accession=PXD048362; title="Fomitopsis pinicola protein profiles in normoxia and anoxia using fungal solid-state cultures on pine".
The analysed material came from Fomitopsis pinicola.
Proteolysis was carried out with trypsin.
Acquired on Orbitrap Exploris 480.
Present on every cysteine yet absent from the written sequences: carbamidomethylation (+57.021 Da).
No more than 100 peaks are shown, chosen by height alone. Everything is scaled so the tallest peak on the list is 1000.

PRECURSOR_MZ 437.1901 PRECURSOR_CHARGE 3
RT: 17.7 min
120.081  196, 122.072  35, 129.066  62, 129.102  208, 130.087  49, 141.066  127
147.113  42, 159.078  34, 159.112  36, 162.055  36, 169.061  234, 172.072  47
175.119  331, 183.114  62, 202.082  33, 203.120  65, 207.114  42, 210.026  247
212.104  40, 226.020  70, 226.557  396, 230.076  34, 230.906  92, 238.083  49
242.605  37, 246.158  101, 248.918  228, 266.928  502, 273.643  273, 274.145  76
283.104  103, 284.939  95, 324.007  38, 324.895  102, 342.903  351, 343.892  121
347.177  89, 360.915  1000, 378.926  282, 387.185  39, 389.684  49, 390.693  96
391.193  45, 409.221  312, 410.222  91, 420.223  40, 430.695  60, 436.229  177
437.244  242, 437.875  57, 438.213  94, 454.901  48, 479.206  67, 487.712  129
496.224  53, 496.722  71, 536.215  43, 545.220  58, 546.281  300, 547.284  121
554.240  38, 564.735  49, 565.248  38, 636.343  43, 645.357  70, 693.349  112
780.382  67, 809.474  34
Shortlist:
1) EGNDNSFHYAR, firm, 99%
Modifications: none
Chemical formula: C55H76N18O20
Calculated mass: 1308.5483 Da
Error: +0.1 ppm
Cleavages seen: 6 of 10
Protein match: 1,4-alpha-glucan-branching enzyme (FOMPIDRAFT_61895, S8F0M0)
Position in protein: 537-547
Order not shown by the fragments: E1-N5
Assigned peaks: y1 +R 175.119 | y2 +A 246.158 | y3 +Y 409.221 | y4 +H 546.281 | y4^2 273.643 | y5 +F 693.349 | y5^2 347.177 | y6 +S 780.382 | y6^2 390.693 | y8-H2O^2 496.224 | y8-NH3^2 496.722 | b2-H2O 169.061 | b3-H2O 283.104 | a2 159.078 | immonium F 120.081 | y4^2+i 274.145 | y6^2+i 391.193 | y3+i 410.222 | y4+i 547.284